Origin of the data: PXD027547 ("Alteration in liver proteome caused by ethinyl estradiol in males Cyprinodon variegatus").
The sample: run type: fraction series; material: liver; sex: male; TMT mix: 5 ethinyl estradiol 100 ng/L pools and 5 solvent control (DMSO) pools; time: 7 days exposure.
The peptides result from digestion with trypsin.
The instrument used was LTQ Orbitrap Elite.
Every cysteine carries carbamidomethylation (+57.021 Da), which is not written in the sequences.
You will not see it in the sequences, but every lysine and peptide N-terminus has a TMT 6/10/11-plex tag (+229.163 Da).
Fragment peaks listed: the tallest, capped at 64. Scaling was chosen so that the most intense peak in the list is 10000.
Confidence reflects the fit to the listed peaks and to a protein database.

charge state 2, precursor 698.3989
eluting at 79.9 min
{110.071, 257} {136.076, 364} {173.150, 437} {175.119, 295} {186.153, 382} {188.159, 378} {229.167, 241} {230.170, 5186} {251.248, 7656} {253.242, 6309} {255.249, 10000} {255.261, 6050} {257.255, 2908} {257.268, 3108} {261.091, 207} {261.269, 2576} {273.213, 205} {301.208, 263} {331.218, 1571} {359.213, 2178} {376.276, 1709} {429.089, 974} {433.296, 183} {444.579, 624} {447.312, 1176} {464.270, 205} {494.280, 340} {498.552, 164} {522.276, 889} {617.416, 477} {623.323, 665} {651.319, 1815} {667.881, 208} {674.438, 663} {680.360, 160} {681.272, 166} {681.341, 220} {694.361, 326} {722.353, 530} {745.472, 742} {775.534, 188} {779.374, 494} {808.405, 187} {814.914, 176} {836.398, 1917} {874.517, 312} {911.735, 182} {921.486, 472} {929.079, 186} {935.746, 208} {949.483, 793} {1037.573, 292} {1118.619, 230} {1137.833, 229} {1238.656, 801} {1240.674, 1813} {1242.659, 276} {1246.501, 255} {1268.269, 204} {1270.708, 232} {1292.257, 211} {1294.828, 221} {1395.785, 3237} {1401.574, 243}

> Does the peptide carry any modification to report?
None.

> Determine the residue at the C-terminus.
Residue: lysine (K).

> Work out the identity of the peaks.
imm Y = 136.076 | whole tag = 230.170 | a1 = 331.218 | b1 = 359.213 | y1 = 376.276 | y2 = 447.312 | a2 = 494.280 | b2 = 522.276 | y4 = 617.416 | a3 = 623.323 | b3 = 651.319 | y5 = 674.438 | a4 = 694.361 | b4 = 722.353 | y6 = 745.472 | b5 = 779.374 | a6 = 808.405 | b6 = 836.398 | y7 = 874.517 | a7 = 921.486 | b7 = 949.483 | y8 = 1037.573 | p = 1395.785

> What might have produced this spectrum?
EYEAGGIAK
Est. probability: 99%